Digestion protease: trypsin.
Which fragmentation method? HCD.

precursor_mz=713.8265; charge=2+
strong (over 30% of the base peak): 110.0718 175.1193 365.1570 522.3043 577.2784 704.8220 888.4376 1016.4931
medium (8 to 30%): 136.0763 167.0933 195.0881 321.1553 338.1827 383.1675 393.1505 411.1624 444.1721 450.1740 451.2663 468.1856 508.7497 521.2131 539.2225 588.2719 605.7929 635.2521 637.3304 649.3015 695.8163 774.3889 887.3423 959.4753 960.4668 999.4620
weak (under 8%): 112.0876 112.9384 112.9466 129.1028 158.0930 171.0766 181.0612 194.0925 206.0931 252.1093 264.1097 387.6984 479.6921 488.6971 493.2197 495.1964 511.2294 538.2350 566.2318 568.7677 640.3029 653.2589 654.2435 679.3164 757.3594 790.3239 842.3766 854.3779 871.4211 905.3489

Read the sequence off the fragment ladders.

For the precursor at m/z 713.8265 in charge state 2+, the neutral mass is 1425.638 Da.

y ladder, read from the C-terminal end, beginning with water plus a proton (19.018):
y1 175.1193: +156.1015 = R
y2 338.1827: +163.0634 = Y
y3 451.2663: +113.0836 = L/I
y4 522.3043: +71.0380 = A
y5 637.3304: +115.0261 = D
y6 774.3889: +137.0585 = H
y7 888.4376: +114.0487 = N
y8 959.4753: +71.0377 = A
y9 1016.4931: +57.0178 = G
The last y ion falls 410.15 short of MH+, which corresponds to residues left unassigned

Start at 1.007 (a proton) and follow the b series from the N-terminus:
b 411.1624: +410.1551 = residues left unassigned
b 468.1856: +57.0232 = G
b 539.2225: +71.0369 = A
b 653.2589: +114.0364 = N
b 790.3239: +137.0650 = H
b 905.3489: +115.0250 = D

Sequence with mass gaps: [410.1551 Da]GANHDALYR. L = Leu or Ile.

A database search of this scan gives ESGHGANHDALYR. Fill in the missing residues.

410.1551 = ESGH (calculated 410.155)
Peptide mass: 1425.639 Da (calculated).

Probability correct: 99%
Ion assignments: 110.0718 -> Imm-H, 112.0876 -> Imm-R-NH3, 136.0763 -> Imm-Y, 158.0930 -> y1-NH3, 167.0933 -> internal GH-CO, 175.1193 -> y1, 195.0881 -> internal GH, 252.1093 -> internal NH, 321.1553 -> y2-NH3, 338.1827 -> y2, 383.1675 -> a4, 387.6984 -> y6²⁺, 393.1505 -> b4-H2O, 411.1624 -> b4, 444.1721 -> b9-H2O²⁺, 450.1740 -> b5-H2O, 451.2663 -> y3, 468.1856 -> b5, 479.6921 -> b10-H2O²⁺, 488.6971 -> b10²⁺, 508.7497 -> y9²⁺, 511.2294 -> a6, 521.2131 -> b6-H2O, 522.3043 -> y4, 539.2225 -> b6, 568.7677 -> y10-NH3²⁺, 577.2784 -> y10²⁺, 605.7929 -> y11²⁺, 635.2521 -> b7-H2O, 637.3304 -> y5, 640.3029 -> y12-H2O²⁺, 649.3015 -> y12²⁺, 653.2589 -> b7, 704.8220 -> precursor-H2O²⁺, 757.3594 -> y6-NH3, 774.3889 -> y6, 790.3239 -> b8, 887.3423 -> b9-H2O, 888.4376 -> y7, 905.3489 -> b9, 959.4753 -> y8, 999.4620 -> y9-NH3, 1016.4931 -> y9